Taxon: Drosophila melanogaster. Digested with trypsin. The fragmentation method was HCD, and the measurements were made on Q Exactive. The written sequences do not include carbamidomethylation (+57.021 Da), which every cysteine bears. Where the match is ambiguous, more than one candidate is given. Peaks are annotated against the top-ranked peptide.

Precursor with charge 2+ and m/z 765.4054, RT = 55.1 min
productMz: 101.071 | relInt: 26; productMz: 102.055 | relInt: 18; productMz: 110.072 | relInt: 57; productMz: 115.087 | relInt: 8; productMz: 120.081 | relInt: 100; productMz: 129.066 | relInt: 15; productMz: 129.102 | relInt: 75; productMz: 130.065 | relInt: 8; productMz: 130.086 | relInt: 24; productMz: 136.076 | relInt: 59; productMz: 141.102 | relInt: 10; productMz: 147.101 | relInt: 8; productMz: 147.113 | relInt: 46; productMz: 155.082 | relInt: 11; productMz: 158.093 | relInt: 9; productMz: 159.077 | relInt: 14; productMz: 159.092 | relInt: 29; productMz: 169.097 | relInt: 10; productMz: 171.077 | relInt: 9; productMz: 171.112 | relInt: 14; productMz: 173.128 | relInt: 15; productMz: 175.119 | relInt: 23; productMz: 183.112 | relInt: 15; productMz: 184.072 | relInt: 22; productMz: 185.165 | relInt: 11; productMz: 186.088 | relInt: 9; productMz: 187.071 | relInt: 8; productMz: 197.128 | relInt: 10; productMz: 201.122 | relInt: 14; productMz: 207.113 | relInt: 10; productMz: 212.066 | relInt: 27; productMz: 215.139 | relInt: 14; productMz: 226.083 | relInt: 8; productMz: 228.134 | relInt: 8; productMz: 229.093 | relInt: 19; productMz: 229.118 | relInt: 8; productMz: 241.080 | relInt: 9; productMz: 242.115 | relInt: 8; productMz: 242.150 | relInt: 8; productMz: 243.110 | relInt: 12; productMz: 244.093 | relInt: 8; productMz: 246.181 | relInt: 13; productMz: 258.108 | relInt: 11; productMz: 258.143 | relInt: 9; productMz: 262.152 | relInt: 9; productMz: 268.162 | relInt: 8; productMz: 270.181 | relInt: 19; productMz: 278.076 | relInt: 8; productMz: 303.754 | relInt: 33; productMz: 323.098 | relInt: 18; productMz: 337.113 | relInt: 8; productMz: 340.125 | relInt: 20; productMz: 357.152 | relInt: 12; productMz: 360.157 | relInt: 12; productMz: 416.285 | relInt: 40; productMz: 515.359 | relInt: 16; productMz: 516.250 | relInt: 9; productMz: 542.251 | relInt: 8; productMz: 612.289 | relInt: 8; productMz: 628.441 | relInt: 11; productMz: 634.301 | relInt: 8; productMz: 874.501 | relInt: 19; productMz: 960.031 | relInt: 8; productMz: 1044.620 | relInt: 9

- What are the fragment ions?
  147.113 → y1
246.181 → y2
416.285 → y4
515.359 → y5
628.441 → y6
874.501 → y8
1044.620 → y10
229.093 → b2
357.152 → b3
129.102 → y1-H2O
130.086 → y1-NH3
212.066 → b2-NH3
340.125 → b3-NH3
270.181 → int LVG
360.157 → int LDM
101.071 → immonium Q
102.055 → immonium E

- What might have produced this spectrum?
  NNQEGLDMLVGLVK (99%)

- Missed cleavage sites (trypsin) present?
  None.

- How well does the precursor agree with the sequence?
  Calculated m/z 765.4032 implies an error of +2.8 ppm.

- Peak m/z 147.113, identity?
  m/z 147.113 is identified as y1, representing the last residue (K), charge 1+.

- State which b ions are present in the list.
  b2 and b3.